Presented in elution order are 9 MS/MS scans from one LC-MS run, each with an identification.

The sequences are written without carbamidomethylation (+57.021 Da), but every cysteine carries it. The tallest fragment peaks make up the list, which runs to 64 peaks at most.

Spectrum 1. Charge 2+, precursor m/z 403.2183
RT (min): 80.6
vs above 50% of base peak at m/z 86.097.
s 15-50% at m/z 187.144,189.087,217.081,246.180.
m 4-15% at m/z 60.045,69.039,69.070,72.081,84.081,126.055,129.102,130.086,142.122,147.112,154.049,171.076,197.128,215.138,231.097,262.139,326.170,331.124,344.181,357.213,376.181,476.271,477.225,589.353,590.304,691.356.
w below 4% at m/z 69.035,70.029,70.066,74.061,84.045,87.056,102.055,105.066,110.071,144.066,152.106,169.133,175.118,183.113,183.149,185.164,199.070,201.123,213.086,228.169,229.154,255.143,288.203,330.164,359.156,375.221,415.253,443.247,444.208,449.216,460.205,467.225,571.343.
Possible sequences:
1. SEITEVK: 98%
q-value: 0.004
Fragment assignments: a1 60.045 | Imm-V 72.081 | Imm-T 74.061 | Imm-E-H2O 84.045 | Imm-K-NH3 84.081 | Imm-L/I 86.097 | Imm-E 102.055 | y1-H2O 129.102 | y1-NH3 130.086 | y1 147.112 | internal-IT-CO 187.144 | a2 189.087 | internal-IT-H2O 197.128 | b2-H2O 199.070 | internal-TE-H2O 213.086 | internal-IT 215.138 | b2 217.081 | y2-H2O 228.169 | y2-NH3 229.154 | internal-TE 231.097 | y2 246.180 | internal-EIT-H2O 326.170 | b3 330.164 | internal-EIT 344.181 | y3-H2O 357.213 | y3 375.221 | internal-ITEV 443.247 | y4 476.271 | y5-H2O 571.343 | y5 589.353

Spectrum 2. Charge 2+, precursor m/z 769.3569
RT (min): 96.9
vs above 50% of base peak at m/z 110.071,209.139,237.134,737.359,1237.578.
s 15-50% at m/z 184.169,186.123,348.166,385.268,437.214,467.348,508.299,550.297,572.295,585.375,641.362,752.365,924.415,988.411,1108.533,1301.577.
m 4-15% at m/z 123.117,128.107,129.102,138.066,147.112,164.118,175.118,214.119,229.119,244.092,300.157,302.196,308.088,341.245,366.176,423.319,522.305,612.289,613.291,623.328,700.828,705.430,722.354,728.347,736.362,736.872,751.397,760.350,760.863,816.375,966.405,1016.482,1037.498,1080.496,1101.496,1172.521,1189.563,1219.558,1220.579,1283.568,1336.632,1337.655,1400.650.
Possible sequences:
1. HVEALGDEDHIM[+15.9949]R: 99%
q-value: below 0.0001
Protein: Alpha-2-macroglobulin receptor-associated protein precursor (lrpap1, A0A8M1PJ59)
Fragment assignments: Imm-H 110.071 | y1 175.118 | a2 209.139 | internal-VE 229.119 | b2 237.134 | internal-VEA 300.157 | b3-H2O 348.166 | b3 366.176 | b4 437.214 | y4-CH4SO 508.299 | a5 522.305 | b5 550.297 | y4 572.295 | y5-CH4SO 623.328 | y12++ 700.828 | b7 722.354 | parent-CH4SO++ 737.359 | y6-CH4SO 752.365 | parent-H2O++ 760.350 | y6 816.375 | y8-CH4SO 924.415 | b9 966.405 | y8 988.411 | y9-CH4SO 1037.498 | y9 1101.496 | y10-CH4SO 1108.533 | y10 1172.521 | y11-CH4SO 1237.578 | y11-H2O 1283.568 | y11 1301.577 | y12 1400.650

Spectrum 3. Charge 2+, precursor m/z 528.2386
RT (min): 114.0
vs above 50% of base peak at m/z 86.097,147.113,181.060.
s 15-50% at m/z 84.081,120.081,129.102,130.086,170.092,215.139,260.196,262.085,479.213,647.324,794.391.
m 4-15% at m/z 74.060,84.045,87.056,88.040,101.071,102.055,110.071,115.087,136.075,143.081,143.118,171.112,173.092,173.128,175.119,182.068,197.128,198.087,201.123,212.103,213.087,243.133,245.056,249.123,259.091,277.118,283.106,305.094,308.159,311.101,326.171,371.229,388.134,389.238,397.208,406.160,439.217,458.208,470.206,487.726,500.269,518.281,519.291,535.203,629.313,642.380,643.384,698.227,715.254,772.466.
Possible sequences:
1. NM[+15.9949]FEEEIK: 99%
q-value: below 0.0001
Protein: Lamin-B1 isoform X1 (lmnb1, A0AC58GIK1)
Fragment assignments: Imm-E-H2O 84.045 | Imm-K-NH3 84.081 | Imm-L/I 86.097 | a1 87.056 | Imm-E 102.055 | Imm-F 120.081 | y1-H2O 129.102 | y1-NH3 130.086 | y1 147.113 | b2-CH4SO 198.087 | internal-EI-CO 215.139 | internal-EI 243.133 | b2-NH3 245.056 | internal-FE-CO 249.123 | internal-EE 259.091 | y2 260.196 | b2 262.085 | internal-FE 277.118 | y3-H2O 371.229 | internal-EEE 388.134 | y3 389.238 | internal-FEE 406.160 | y4-H2O 500.269 | y4 518.281 | internal-FEEE 535.203 | y5-H2O 629.313 | y5 647.324 | y6 794.391

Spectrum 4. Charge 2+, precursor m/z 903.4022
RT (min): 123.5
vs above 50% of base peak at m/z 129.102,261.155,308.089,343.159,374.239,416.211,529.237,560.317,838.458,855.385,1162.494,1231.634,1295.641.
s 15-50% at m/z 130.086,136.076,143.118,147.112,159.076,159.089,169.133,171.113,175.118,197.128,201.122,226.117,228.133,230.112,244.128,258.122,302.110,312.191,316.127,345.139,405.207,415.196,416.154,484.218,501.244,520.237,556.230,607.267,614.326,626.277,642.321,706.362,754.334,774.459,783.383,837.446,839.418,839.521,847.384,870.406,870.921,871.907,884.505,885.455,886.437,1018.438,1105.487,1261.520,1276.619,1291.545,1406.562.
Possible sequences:
1. AVTGADEGSYTFSDSNGK: 90%
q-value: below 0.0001
Protein: Si:dkeyp-77h1.4 (si:dkeyp-77h1.4, A0ACD6B6G4)
Fragment assignments: y1-H2O 129.102 | y1-NH3 130.086 | Imm-Y 136.076 | a2 143.118 | y1 147.112 | b2 171.113 | internal-TGA 230.112 | internal-TGAD 345.139 | y4 405.207 | y5 520.237 | y6 607.267 | b7-H2O 626.277 | y7 754.334 | y8 855.385 | y9 1018.438 | y10 1105.487 | y11 1162.494 | y12 1291.545 | y13 1406.562

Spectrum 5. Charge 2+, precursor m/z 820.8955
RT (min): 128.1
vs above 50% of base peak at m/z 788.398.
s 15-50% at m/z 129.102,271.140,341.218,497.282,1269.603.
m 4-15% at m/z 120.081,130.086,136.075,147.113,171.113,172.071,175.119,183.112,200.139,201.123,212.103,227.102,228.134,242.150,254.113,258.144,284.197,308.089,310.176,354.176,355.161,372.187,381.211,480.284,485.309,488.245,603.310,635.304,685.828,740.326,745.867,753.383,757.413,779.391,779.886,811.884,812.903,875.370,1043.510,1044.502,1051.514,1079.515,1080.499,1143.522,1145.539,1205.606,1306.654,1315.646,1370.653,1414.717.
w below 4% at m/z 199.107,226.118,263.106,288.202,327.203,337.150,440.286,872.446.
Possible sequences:
1. NGVTPESIEEM[+15.9949]YKK: 90%
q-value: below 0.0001
Protein: Large ribosomal subunit protein uL18 (rpl5a, Q7ZUI0)
Fragment assignments: y1-H2O 129.102 | y1-NH3 130.086 | Imm-Y 136.075 | y1 147.113 | b2 172.071 | b3-NH3 254.113 | internal-GVT 258.144 | b3 271.140 | b4-H2O 354.176 | b4-NH3 355.161 | b4 372.187 | y10-CH4SO++ 603.310 | y10++ 635.304 | y11++ 685.828 | y6-CH4SO 779.391 | parent-H2O++ 811.884 | y8 1043.510 | y10-CH4SO 1205.606 | y10 1269.603 | y11-CH4SO 1306.654 | y11 1370.653
Likely interfering peptide: QVVAVTGDGTNDGPALK/2 at m/z 821.43, with b2 228.134 | b3 327.203 | y5 485.309 | y9 872.446 | y12 1145.539 | y14 1315.646 | y15 1414.717

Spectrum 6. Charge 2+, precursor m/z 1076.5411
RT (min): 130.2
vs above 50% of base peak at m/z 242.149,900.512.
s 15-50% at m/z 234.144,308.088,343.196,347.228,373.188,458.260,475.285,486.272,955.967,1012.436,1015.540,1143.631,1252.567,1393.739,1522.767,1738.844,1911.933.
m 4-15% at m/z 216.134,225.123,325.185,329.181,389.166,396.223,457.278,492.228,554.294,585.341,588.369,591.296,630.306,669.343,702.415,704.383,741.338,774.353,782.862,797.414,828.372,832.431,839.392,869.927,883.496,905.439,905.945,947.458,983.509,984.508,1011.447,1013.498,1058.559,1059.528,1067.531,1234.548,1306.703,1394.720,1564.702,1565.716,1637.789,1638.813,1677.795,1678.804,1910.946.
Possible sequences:
1. LQTATDESYKDPTNIQLSK: 99%
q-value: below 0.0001
Protein: Spectrin alpha chain, non-erythrocytic 1 (sptan1, A0A8M9PQF2)
Fragment assignments: y2-H2O 216.134 | b2-NH3 225.123 | y2 234.144 | b2 242.149 | b3-H2O 325.185 | internal-TNI 329.181 | b3 343.196 | y3 347.228 | internal-TATD 389.166 | b4-H2O 396.223 | y4-H2O 457.278 | y4-NH3 458.260 | y4 475.285 | internal-PTNIQ 554.294 | y5 588.369 | b6 630.306 | y6 702.415 | b7-H2O 741.338 | b14-NH3++ 774.353 | b14++ 782.862 | b8-H2O 828.372 | b15++ 839.392 | y15++ 869.927 | y8-NH3 883.496 | y8 900.512 | y16++ 905.439 | y16++ M+1 905.945 | y17-NH3++ 947.458 | y17++ 955.967 | y9 1015.540 | parent-H2O++ 1067.531 | y10 1143.631 | b11-H2O 1234.548 | b11 1252.567 | y11 1306.703 | y12 1393.739 | y13 1522.767 | b14 1564.702 | b14 M+1 1565.716 | y14 1637.789 | b15 1677.795 | b15 M+1 1678.804 | y15 1738.844 | y17 1910.946 | y17 M+1 1911.933

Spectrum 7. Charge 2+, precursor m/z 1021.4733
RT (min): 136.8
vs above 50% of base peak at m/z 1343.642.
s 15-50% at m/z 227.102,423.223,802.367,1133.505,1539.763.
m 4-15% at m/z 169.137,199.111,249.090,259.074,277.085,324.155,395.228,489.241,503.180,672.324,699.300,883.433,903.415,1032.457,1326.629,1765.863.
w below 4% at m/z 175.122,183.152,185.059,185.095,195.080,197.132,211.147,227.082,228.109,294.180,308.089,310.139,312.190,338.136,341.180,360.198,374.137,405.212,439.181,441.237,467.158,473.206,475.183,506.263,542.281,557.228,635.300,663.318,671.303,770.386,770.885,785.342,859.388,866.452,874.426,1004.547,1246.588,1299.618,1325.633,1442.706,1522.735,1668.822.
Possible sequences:
1. M[+15.9949]EPEPVPITETPTDENAR: 99%
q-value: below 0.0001
Fragment assignments: internal-EP 227.102 | a2 249.090 | b2-H2O 259.074 | b2 277.085 | internal-PVP 294.180 | b3-CH4SO 310.139 | internal-PIT 312.190 | internal-PEP 324.155 | y3 360.198 | b3 374.137 | internal-PEPV 423.223 | b4-CH4SO 439.181 | a4 475.183 | y4 489.241 | b4 503.180 | internal-PITET 542.281 | b6-CH4SO 635.300 | y12-H2O++ 663.318 | a6 671.303 | y12++ 672.324 | b6 699.300 | y14++ 770.386 | y14++ M+1 770.885 | y7-NH3 785.342 | y7 802.367 | y16-H2O++ 874.426 | y16++ 883.433 | y8 903.415 | y9 1032.457 | y10 1133.505 | y11 1246.588 | y12-H2O 1325.633 | y12-H2O M+1 1326.629 | y12 1343.642 | y13 1442.706 | y14-NH3 1522.735 | y14 1539.763 | y16 1765.863

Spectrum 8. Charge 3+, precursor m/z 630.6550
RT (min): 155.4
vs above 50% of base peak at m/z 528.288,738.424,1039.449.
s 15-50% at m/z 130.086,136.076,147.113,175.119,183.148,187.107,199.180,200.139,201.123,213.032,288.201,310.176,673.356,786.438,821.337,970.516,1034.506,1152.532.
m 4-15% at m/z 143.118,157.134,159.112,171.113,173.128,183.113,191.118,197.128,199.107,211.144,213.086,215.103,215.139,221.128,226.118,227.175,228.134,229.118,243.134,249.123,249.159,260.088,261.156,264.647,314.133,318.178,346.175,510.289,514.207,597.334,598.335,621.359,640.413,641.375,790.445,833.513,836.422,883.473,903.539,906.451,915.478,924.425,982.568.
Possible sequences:
1. AFTGREFDDLPLPQQR: 90%
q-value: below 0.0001
Protein: Calcium-transporting ATPase (atp2a1, Q642Z0)
Fragment assignments: y1 175.119 | a2 191.118 | y4++ 264.647 | y4 528.288 | y5 641.375 | y6 738.424 | y14++ 836.422 | b8 924.425 | b9 1039.449 | b10 1152.532

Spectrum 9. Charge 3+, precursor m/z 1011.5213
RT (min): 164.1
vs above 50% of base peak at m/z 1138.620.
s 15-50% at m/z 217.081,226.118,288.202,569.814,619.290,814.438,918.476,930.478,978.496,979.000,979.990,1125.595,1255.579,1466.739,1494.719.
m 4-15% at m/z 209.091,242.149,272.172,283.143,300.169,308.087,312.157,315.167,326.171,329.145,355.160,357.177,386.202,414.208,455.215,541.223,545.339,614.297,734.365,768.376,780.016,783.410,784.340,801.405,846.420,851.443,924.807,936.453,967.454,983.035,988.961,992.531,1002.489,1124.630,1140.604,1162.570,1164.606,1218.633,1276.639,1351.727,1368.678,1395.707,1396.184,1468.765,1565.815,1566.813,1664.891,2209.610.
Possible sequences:
1. DKPQEADGIDSVIVVDNVPQVGPDRLEK: 90%
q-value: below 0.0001
Protein: Eukaryotic translation initiation factor 3 subunit B (eif3ba, X1WET9)
Fragment assignments: b2-H2O 226.118 | internal-QEA 329.145 | internal-PQE 355.160 | internal-ADGI 357.177 | internal-PQEAD 541.223 | y4 545.339 | y10++ 569.814 | b12-H2O++ 619.290 | b14++ 734.365 | y14++ 783.410 | b7 784.340 | y7 814.438 | y26+++ 930.478 | b9-H2O 936.453 | y10 1138.620 | b12 1255.579 | y12 1351.727 | b13 1368.678 | y13 1466.739 | y14 1565.815 | b15 1566.813 | y15 1664.891

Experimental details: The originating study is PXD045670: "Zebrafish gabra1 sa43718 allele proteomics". Species: Danio rerio. Sample conditions: material: whole brain homogenate. The protein sample was treated with trypsin for digestion. Spectrometer: Q Exactive.